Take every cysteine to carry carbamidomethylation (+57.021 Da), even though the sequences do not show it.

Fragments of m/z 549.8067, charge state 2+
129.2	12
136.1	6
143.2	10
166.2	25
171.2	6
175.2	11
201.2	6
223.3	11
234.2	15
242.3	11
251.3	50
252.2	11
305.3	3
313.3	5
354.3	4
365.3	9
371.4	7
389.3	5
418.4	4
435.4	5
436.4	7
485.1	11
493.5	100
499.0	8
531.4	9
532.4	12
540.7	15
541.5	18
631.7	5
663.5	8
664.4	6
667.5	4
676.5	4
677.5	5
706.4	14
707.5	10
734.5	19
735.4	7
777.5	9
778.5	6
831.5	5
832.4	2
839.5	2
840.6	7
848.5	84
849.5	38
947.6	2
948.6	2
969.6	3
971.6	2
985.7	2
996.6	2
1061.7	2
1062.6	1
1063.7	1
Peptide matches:
1. IHNAEVLFR (prob. 0.99)
Modified residues: none | Precursor mass error: +0.6 ppm | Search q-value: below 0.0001
Peak assignments: 493.5 -> y8++, 848.5 -> y7+, 251.3 -> b2+, 849.5 -> y7+ M+1, 734.5 -> y6+, 540.7 -> precursor-H2O++, 234.2 -> b2-NH3+, 175.2 -> y1+, 223.3 -> a2+, 365.3 -> b3+, 777.5 -> b7+, 663.5 -> y5+, 436.4 -> b4+, 735.4 -> y6+ M+1, 778.5 -> b7+ M+1, 664.4 -> b6+, 831.5 -> y7-NH3+, 435.4 -> y3+, 389.3 -> b7++, 305.3 -> y2-NH3+, 985.7 -> y8+, 832.4 -> y7-NH3+ M+1

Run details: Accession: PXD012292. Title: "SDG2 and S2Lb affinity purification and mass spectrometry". Sampled organism(s): Arabidopsis thaliana. Proteolytic enzyme: trypsin. The instrument was Orbitrap Fusion. MS2 resolution: low (0.5 m/z tolerance).